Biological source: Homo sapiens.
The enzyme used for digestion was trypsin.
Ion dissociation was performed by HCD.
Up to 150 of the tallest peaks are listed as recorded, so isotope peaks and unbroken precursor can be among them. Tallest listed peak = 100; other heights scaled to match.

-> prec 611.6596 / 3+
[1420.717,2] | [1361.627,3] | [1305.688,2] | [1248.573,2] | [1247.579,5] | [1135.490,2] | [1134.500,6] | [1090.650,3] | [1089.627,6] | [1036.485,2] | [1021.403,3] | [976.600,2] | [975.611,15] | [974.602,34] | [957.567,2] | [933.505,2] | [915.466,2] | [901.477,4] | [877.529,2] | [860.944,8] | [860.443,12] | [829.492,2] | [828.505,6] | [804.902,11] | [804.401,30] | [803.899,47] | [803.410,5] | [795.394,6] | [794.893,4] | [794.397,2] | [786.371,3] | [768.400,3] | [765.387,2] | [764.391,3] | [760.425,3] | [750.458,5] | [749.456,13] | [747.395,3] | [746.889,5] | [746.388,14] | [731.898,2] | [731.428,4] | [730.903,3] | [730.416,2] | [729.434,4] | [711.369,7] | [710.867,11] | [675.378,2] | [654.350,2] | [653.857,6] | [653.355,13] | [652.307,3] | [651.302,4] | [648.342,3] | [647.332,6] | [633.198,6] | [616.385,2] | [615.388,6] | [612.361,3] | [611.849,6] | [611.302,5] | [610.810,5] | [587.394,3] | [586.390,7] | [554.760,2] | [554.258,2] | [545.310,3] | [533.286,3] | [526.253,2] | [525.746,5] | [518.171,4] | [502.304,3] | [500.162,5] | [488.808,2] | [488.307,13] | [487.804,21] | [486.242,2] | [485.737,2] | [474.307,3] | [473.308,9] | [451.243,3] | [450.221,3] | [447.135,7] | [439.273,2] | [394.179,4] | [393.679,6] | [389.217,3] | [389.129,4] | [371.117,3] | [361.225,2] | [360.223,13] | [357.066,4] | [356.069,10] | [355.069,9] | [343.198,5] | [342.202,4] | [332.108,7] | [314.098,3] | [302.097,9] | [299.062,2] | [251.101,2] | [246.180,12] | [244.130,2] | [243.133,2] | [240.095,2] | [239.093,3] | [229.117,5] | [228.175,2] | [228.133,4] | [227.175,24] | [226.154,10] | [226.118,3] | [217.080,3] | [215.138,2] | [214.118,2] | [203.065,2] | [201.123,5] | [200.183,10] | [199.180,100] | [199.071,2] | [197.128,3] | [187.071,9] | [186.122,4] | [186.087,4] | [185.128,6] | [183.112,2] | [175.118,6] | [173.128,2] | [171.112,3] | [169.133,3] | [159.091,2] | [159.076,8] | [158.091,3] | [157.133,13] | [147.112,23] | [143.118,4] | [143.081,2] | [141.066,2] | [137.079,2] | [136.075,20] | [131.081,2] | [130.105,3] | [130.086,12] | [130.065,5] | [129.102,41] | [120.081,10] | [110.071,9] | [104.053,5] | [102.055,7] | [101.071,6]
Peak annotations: y1 +K 147.112; y2 +V 246.180; y3 +N 360.223; y4 +I 473.308; y5 +I 586.390; y6 +Y 749.456; y7++ +K 439.273; y8 +P 974.602; y8++ 487.804; y9 +D 1089.627; y11++ +SE 653.355; y12 +D 1420.717; y12++ 710.867; y13++ +A 746.388; y14++ +N[+0.9840] 803.899; y15++ +I 860.443; b2 +II 227.175; b3 +N[+0.9840] 342.202; b11 1247.579; b14++ +IIN 794.397; y1-H2O 129.102; y1-NH3 130.086; y3-NH3 343.198; y8-NH3 957.567; y14-H2O++ 794.893; y14-NH3++ 795.394; a2 199.180; int(N[+0.9840]A-CO) 159.076; int(NV-CO) 186.122; int(N[+0.9840]A) 187.071; int(SE-H2O) 199.071; int(IN[+0.9840]-CO) 201.123; int(DS) 203.065; int(NV) 214.118; int(SE) 217.080; int(PK) 226.154; int(IN) 228.133; int(IN[+0.9840]) 229.117; int(N[+0.9840]AD) 302.097; int(DSE-H2O) 314.098; int(DSE) 332.108; int(N[+0.9840]ADS) 389.129; int(PKY) 389.217; int(DSED) 447.135; int(PKYI) 502.304; int(PKYII) 615.388; immonium E 102.055; immonium Y 136.075; y1-H2O iso1 130.105; immonium Y iso1 137.079; a2 iso1 200.183; y3 iso1 361.225; y8++ iso1 488.307; y8++ iso2 488.808; y5 iso1 587.394; y11++ iso1 653.857; y12++ iso1 711.369; y13++ iso1 746.889; y13++ iso2 747.395; y6 iso1 750.458; y14++ iso1 804.401; y14++ iso2 804.902; y15++ iso1 860.944; y8 iso1 975.611; b11 iso1 1248.573
Call: IIN[+0.9840]ADSEDPKYIINVK
Confidence: 0.99
Modifications: deamidation on N3 | Elemental formula: C82H133N19O28 | Calculated mass: 1831.9567 Da | Precursor mass error: +0.1 ppm | Protein match: 26S proteasome regulatory subunit 7 (PSMC2, P35998) | Species: Homo sapiens | Neutral mass: 1831.957 Da | Stretches of unproven order: S6-E7